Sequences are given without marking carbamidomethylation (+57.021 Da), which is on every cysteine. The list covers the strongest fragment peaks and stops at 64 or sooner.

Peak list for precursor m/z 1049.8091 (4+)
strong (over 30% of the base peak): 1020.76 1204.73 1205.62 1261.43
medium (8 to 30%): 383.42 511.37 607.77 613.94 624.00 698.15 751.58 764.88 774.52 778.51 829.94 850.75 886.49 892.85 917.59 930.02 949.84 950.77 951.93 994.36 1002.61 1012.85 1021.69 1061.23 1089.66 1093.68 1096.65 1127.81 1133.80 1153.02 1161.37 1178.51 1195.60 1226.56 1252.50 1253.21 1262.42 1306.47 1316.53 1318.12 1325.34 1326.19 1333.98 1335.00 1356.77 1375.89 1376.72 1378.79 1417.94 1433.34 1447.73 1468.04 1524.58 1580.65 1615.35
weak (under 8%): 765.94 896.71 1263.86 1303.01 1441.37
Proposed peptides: {"R[+10.0083]LTLEQVVAIEALTQLSEAPSESSSPSK[+8.0142]PEK[+8.0142]DEEAHQK[+8.0142]": 0.99}
Modified residues: a heavy SILAC label on R1, a heavy SILAC label on K28, a heavy SILAC label on K31 and a heavy SILAC label on K38 | Precursor mass error: +11.6 ppm | Backbone bonds with an ion: 17 of 37 | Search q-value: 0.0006 | Organism: Mus musculus | Precursor neutral mass: 4195.207 Da
Annotation: 1226.56: y10, 613.94: y10 2+, 1012.85: y18 2+, 1061.23: y19 2+, 1096.65: y20 2+, 1161.37: y21 2+, 1204.73: y22 2+, 1261.43: y23 2+, 1325.34: y24 2+, 1375.89: y25 2+, 1468.04: y27 2+, 751.58: b6, 850.75: b7, 949.84: b8, 1020.76: b9, 1133.80: b10, 1333.98: b12, 1417.94: b27 2+, 1195.60: b22 2+ or y22-H2O 2+, 1021.69: b9 iso1

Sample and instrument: The sample was taken from Mus musculus. Recorded for this sample: material: embryonic stem cells; silac mix: empty vector IP (light) vs Tet1 FLAG IP (heavy). The protease here was trypsin. The peptide ions were fragmented by CID; the mass spectrometer was LTQ Orbitrap Velos. Expect fragment mass errors of up to 0.5 m/z.